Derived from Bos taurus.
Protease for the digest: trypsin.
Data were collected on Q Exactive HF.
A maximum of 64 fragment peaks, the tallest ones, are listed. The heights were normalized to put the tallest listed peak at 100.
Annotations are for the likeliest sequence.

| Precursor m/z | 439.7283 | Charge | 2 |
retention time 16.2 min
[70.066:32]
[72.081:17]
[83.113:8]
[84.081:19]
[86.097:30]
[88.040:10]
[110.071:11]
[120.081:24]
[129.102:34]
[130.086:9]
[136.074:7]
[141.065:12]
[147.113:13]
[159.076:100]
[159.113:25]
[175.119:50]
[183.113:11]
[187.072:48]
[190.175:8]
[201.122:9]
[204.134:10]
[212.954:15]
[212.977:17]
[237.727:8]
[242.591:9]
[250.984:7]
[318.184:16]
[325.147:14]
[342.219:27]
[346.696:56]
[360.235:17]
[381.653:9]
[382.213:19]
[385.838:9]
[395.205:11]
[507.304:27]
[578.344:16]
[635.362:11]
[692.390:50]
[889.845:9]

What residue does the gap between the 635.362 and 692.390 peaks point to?
A gap of 57.028 fits glycine (G), residue mass 57.021.

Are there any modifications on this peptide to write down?
No modification to report.

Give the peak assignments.
159.076 = a2 | 346.696 = y7^2 | 175.119 = y1 | 692.390 = y7 | 187.072 = b2 | 507.304 = y4 | 120.081 = Imm-F | 84.081 = Imm-K-17 | 382.213 = y8^2 | 360.235 = y3 | 578.344 = y5 | 318.184 = y6^2 | 635.362 = y6 | 88.040 = a1

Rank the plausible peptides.
DAGGAFGKR (0.99)

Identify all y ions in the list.
y1, y3, y4, y5, y6, y7 and y8.

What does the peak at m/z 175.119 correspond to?
m/z 175.119: y1, the last residue (R), charge 1+.

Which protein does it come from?
ATPase inhibitor, mitochondrial (ATP5IF1, P01096), residues 42 to 50.

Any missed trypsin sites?
Missed cleavage count: 1; located after K8.